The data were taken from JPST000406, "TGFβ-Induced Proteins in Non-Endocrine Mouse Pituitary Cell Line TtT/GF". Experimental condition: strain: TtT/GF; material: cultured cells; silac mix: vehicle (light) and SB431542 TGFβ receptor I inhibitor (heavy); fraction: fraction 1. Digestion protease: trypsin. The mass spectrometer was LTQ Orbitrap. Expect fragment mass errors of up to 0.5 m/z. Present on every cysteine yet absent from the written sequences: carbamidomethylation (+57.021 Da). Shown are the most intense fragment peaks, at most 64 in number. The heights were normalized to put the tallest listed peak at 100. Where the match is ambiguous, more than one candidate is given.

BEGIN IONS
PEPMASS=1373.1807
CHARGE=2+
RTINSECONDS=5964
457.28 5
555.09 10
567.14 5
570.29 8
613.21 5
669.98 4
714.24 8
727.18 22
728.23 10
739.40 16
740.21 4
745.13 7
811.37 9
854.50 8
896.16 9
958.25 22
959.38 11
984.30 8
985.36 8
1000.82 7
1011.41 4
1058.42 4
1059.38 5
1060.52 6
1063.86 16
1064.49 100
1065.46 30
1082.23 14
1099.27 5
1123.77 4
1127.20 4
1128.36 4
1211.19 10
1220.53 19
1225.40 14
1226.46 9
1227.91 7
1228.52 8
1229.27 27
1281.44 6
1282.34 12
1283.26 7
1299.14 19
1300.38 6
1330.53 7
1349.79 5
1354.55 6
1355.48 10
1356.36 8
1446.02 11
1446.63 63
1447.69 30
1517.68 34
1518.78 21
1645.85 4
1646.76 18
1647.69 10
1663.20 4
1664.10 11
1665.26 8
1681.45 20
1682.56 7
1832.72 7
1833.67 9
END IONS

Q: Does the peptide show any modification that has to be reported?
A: Yes. Mods: a heavy SILAC label on R25.

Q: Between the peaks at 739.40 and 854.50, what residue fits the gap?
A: Difference 115.10, in line with aspartate (D) (residue mass 115.03).

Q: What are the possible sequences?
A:
  QCPIMDPAWEAPEGVPIDAIIFGGR(+6.02), 99%

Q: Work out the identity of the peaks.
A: 555.09: y5; 739.40: y7; 854.50: y8; 1064.49: y10; 1220.53: y12; 1446.63: y14; 1517.68: y15; 1646.76: y16; 1832.72: y17; 1000.82: y19++; 1058.42: y20++; 1229.27: y23++; 745.13: b6; 1099.27: b9; 1681.45: b15; 613.21: b5-NH3; 727.18: b6-H2O; 896.16: b8-NH3; 1082.23: b9-NH3; 1211.19: b10-NH3; 1281.44: b11-H2O; 1282.34: b11-NH3; 728.23: b6-H2O isotope; 740.21: y7 isotope; 1065.46: y10 isotope; 1283.26: b11-NH3 isotope; 1447.69: y14 isotope; 1518.78: y15 isotope; 1647.69: y16 isotope; 1682.56: b15 isotope; 1833.67: y17 isotope

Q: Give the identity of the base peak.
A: The peak at m/z 1064.49 is the ion y10, which here means the last 10 residues (PIDAIIFGGR), charge 1+.

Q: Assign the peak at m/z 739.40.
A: The peak at m/z 739.40 belongs to y7, i.e. the last 7 residues (AIIFGGR), charge 1+.

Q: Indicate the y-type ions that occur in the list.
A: y5, y7, y8, y10, y12, y14, y15, y16, y17, y19, y20 and y23.

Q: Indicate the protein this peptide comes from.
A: Phosphoenolpyruvate carboxykinase [GTP], mitochondrial (Pck2, Q8BH04), residues 430 to 454.